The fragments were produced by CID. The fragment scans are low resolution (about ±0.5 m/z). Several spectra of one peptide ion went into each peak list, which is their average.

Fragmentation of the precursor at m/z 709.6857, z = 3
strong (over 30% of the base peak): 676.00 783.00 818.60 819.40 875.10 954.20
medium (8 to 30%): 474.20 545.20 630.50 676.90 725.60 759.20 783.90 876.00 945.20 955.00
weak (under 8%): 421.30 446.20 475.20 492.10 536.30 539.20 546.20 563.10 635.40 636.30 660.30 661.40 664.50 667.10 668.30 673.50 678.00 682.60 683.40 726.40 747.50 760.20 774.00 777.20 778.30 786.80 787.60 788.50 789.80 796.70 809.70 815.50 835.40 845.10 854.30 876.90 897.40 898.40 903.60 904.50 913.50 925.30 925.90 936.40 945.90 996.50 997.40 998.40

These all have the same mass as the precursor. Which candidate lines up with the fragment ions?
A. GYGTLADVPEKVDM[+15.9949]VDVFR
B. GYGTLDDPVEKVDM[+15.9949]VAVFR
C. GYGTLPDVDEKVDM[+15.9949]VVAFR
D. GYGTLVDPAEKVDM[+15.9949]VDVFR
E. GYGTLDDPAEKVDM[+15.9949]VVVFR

It's A: GYGTLADVPEKVDM[+15.9949]VDVFR. Count of matched b and y ions: 20 for A, 9 for B, 6 for C, 15 for D and 9 for E.

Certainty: 99%
Fragment assignments:
  421.30 y3
  536.30 y4
  635.40 y5
  897.40 y7
  996.50 y8
  676.00 y11^2
  725.60 y12^2
  783.00 y13^2
  818.60 y14^2
  875.10 y15^2
  954.20 y17^2
  492.10 b5
  945.20 y17-H2O^2
  630.50 y17-H2O^3
  474.20 b5-H2O
  545.20 b6-H2O
  759.20 b8-H2O
  475.20 b5-H2O+i
  546.20 b6-H2O+i
  760.20 b8-H2O+i
  898.40 y7+i